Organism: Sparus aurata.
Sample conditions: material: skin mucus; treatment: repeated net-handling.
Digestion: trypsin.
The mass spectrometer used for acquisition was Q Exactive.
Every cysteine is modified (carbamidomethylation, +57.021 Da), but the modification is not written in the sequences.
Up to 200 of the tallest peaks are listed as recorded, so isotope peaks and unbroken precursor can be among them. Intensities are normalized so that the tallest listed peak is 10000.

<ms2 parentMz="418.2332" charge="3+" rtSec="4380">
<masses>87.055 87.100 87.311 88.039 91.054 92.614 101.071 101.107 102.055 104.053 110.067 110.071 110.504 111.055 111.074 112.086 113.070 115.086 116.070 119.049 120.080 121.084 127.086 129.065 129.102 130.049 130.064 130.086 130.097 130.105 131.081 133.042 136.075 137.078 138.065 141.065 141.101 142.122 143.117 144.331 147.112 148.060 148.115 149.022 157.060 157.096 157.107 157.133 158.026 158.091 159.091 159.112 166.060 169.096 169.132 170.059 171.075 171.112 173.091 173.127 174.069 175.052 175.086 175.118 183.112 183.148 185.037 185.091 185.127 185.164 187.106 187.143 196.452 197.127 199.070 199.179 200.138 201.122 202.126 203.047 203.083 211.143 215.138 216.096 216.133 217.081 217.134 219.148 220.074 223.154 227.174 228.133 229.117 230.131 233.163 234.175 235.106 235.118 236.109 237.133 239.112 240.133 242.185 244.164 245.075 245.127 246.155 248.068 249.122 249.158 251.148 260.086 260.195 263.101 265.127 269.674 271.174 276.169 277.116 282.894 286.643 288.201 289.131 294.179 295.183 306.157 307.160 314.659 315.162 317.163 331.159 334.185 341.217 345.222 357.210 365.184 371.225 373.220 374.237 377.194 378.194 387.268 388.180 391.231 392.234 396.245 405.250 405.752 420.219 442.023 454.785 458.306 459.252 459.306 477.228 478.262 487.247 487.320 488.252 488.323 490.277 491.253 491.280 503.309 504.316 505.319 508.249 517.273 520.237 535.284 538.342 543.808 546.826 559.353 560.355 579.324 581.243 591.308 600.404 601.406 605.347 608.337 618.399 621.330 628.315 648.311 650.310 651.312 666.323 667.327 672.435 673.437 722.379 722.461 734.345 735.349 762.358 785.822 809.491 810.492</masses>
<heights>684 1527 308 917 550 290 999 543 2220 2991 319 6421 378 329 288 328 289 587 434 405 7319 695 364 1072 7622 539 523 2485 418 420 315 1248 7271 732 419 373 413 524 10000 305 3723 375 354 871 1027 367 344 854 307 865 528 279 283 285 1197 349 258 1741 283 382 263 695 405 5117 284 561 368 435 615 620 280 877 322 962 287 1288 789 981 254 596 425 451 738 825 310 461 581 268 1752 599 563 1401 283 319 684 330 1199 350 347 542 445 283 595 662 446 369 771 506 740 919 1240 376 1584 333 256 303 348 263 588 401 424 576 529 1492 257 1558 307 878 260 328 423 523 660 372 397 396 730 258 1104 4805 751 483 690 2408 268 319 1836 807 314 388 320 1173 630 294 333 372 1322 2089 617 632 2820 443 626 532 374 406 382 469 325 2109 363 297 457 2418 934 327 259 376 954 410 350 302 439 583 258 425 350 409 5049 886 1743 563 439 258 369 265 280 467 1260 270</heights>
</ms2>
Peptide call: CSPVHLTAVIR (prob. 99%)
Modifications: only the fixed ones; Chemical formula: C54H93N17O15S; Calculated mass: 1251.6758 Da; Precursor mass error: +1.6 ppm; Cleavages seen: 10 of 10; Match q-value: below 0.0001; Protein match: Multiple inositol polyphosphate phosphatase 1 (MINPP1, A0A671XJ46); Organism: Sparus aurata; Precursor neutral mass: 1251.678 Da
Peaks accounted for: y1 at 175.12, y2 at 288.20, y3 at 387.27, y4 at 458.31, y5 at 559.35, y6 at 672.44, y7 at 809.49, y7++ at 405.25, y8++ at 454.79, y9++ at 503.31, y10++ at 546.83, b2 at 248.07, b5 at 581.24, y1-H2O at 157.11, y1-NH3 at 158.09, y2-NH3 at 271.17, y7-H2O++ at 396.25, a1 at 133.04, a2 at 220.07, imm H at 110.07, imm R-NH3 at 112.09, imm H 13C at 111.07, y7++ 13C at 405.75, y4 13C at 459.31, y5 13C at 560.36, y6 13C at 673.44, y7 13C at 810.49